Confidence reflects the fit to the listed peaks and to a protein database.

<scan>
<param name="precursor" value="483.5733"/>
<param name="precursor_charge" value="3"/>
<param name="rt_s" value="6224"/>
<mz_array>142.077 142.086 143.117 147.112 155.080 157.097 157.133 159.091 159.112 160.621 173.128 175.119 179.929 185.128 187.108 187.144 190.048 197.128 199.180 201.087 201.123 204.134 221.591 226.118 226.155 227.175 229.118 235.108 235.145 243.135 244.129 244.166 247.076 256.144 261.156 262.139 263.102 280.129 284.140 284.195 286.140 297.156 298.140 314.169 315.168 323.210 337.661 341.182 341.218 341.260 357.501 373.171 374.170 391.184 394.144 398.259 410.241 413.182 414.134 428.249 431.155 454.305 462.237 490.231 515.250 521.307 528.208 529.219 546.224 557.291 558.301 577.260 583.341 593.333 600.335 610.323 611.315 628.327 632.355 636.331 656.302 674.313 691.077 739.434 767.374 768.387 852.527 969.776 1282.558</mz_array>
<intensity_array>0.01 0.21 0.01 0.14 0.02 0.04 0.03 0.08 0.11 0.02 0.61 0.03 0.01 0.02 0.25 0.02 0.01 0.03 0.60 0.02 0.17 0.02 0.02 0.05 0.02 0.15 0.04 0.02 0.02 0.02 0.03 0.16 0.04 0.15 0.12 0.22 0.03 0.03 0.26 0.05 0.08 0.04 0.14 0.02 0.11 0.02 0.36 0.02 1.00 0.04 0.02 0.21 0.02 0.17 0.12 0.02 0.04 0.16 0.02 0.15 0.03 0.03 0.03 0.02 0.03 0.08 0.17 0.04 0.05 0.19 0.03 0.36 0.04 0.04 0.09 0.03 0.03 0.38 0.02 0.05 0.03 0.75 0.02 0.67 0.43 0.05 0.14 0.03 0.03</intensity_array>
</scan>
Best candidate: K(cm)QIEAFPWEDK (fair)
Neutral mass: 1447.698 Da
Fragment annotation: 147.112: y1, 159.091: W immonium, 159.112: a1, 244.129: y2-H2O, 262.139: y2, 280.129: y4-H2O++, 297.156: b2-H2O, 298.140: b2-NH3, 314.169: internal IEA, 315.168: b2, 337.661: y5++, 373.171: y3-H2O, 391.184: y3, 410.241: b3-H2O, 413.182: internal PWE, 428.249: b3, 431.155: internal WED, 528.208: internal PWED, 557.291: b4, 577.260: y4, 600.335: a5, 610.323: b5-H2O, 628.327: b5, 656.302: y5-H2O, 674.313: y5

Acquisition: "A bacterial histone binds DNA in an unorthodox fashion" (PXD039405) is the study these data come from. Conditions of this sample: organism: Bdellovibrio bacteriovorus; material: cells; extract: whole cell extract; method: Q Exactive, HCD, 120 min gradient. The digest was prepared with trypsin. Fragmentation used: HCD.